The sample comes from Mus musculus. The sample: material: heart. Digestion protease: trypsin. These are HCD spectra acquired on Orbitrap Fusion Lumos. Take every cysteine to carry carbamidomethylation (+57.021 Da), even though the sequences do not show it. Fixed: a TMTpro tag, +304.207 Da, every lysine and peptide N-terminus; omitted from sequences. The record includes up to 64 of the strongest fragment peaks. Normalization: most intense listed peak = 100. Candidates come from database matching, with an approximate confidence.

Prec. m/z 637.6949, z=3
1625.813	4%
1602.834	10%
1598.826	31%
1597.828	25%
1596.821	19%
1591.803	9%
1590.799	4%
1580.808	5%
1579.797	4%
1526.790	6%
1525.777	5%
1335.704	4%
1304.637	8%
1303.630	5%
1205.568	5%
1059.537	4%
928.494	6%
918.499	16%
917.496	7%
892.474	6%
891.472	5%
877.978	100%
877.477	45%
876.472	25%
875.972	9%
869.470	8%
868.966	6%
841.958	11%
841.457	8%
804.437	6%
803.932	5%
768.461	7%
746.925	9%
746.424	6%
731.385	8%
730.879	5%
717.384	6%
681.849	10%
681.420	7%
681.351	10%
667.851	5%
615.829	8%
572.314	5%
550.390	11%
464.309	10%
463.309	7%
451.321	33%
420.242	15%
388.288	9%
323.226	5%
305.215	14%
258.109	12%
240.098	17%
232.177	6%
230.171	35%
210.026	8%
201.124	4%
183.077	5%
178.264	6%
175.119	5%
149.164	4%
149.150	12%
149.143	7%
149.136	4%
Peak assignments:
| m/z | ion |
|---|---|
| 451.321 | y1 +K |
| 550.390 | y2 +V |
| 768.461 | y4 +SM |
| 928.494 | y5 +C |
| 1059.537 | y6 +M |
| 746.424 | y7^2 +K |
| 420.242 | b1 +D |
| 572.314 | b4^2 +KMC |
| 615.829 | b5^2 +S |
| 681.351 | b6^2 +M |
| 730.879 | b7^2 +V |
| 305.215 | intact tag |
| 681.849 | b6^2 isotope |
| 731.385 | b7^2 isotope |
| 746.925 | y7^2 isotope |
Sequence: DKMCSMVK, 99%
Theoretical neutral mass: 1910.0609 Da; Explained intensity: 21%; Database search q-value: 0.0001; Neutral mass: 1910.063 Da